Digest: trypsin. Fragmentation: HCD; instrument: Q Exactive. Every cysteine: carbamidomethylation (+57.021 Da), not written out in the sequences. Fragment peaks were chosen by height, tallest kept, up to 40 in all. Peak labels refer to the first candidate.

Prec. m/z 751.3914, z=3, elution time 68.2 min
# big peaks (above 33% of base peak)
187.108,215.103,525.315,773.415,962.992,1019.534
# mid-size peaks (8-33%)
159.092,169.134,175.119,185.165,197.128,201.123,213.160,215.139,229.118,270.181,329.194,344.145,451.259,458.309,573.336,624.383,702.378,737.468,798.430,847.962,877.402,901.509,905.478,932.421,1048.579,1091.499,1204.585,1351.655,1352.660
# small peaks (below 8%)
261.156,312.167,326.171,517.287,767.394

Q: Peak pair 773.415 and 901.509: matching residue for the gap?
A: The separation is 128.094, consistent with lysine (K) at residue mass 128.095.

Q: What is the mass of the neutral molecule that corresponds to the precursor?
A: 2251.152 Da [(m/z − 1.00728) × 3].

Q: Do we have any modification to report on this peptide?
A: No, none.

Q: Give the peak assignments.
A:
175.119 y(1)
185.165 int. VL-CO
187.108 a(2)
201.123 int. LD-CO
213.160 int. VL
215.103 b(2)
229.118 int. LD
344.145 int. LDD
451.259 y(8)(2+)
458.309 y(4)
573.336 y(5)
702.378 y(6)
773.415 y(7)
798.430 y(13)(2+)
847.962 y(14)(2+)
901.509 y(8)
905.478 y(15)(2+)
962.992 y(16)(2+)
1019.534 y(17)(2+)
1048.579 y(9)
1091.499 b(9)
1204.585 b(10)
1351.655 b(11)
1352.660 b(11)+i

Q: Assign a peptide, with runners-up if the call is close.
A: DVLDDVYRDIFKAEDALVR, probability 0.99

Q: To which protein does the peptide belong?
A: Aluminum resistance family protein (Cthe_0794, A3DDK0, Acetivibrio thermocellus), residues 76 to 94.

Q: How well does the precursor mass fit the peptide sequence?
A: The calculated m/z equals 751.3901; accordingly, the error equals +1.7 ppm.

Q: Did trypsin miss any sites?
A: Missed sites: 2, after R8 and K12.